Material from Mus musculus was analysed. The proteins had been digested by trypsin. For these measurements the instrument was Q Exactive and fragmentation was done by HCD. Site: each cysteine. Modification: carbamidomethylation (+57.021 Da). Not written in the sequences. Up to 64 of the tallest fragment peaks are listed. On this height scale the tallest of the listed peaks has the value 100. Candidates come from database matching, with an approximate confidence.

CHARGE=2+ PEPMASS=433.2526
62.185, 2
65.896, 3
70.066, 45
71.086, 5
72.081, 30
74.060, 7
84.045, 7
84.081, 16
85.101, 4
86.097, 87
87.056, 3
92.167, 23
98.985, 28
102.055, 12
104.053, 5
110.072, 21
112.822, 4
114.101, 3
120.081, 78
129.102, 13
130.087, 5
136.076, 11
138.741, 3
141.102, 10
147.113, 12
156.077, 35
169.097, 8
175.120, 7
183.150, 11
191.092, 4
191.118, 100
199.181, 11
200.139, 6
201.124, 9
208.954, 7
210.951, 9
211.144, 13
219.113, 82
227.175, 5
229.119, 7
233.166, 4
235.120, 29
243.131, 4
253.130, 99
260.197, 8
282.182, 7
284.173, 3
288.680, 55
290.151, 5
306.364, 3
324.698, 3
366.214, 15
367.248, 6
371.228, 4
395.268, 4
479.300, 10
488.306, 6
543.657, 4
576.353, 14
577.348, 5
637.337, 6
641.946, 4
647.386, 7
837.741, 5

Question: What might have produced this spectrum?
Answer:
- AFAPILPH (very strong, 99%)

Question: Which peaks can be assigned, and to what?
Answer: 70.066 (imm. P), 86.097 (imm. L/I), 110.072 (imm. H), 120.081 (imm. F), 141.102 (AP-CO internal), 156.077 (y1), 169.097 (AP internal), 183.150 (PI-CO internal), 191.118 (a2), 199.181 (IL-CO internal), 211.144 (PI internal), 219.113 (b2), 227.175 (IL internal), 235.120 (y2-H2O), 253.130 (y2), 282.182 (API internal), 288.680 (y5^2), 290.151 (b3), 366.214 (y3), 395.268 (APIL internal), 479.300 (y4), 576.353 (y5), 647.386 (y6)

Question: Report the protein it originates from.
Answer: Isoleucine--tRNA ligase, mitochondrial (Iars2, Q8BIJ6), residues 833 to 840.

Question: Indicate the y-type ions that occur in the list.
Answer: y1, y2, y3, y4, y5 and y6.

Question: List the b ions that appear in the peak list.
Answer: b2 and b3.

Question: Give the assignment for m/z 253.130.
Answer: The ion y2 gives the peak at m/z 253.130; it corresponds to the last 2 residues (PH), charge 1+.